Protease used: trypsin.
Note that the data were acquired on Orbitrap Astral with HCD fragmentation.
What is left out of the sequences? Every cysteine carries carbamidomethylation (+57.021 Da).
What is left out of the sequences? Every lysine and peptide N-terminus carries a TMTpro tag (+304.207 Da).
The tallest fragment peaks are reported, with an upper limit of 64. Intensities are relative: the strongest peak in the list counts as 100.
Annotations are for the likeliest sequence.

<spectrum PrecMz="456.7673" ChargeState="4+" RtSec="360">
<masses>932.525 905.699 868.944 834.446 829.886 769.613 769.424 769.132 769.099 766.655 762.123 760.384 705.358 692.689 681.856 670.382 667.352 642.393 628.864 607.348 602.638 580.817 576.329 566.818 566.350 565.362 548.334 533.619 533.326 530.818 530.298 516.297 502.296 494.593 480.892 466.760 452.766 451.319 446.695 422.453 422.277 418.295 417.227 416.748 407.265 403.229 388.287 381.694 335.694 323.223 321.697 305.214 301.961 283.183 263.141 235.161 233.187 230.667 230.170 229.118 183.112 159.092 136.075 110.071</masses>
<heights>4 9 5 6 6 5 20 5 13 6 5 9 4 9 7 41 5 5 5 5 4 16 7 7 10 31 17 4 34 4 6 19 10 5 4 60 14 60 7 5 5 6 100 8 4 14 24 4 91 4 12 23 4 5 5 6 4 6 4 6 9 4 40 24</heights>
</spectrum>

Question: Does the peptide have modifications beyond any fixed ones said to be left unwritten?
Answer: None.

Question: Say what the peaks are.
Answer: 451.319 (y1 +K), 565.362 (y2 +N), 283.183 (y2++), 418.295 (b1 +I), 533.326 (b2 +D), 670.382 (b3 +H), 335.694 (b3++), 417.227 (b4++ +Y), 932.525 (b5 +V), 466.760 (b5++), 516.297 (b6++ +V), 580.817 (b7++ +E), 548.334 (y2-NH3), 642.393 (a3), 229.118 (internal VE), 263.141 (internal YV), 110.071 (H immonium), 136.075 (Y immonium), 305.214 (tag ion)

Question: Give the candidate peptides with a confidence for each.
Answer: IDHYVVEVNK 99%

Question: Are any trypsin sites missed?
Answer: No missed cleavages.

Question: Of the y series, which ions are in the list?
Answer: y1 and y2.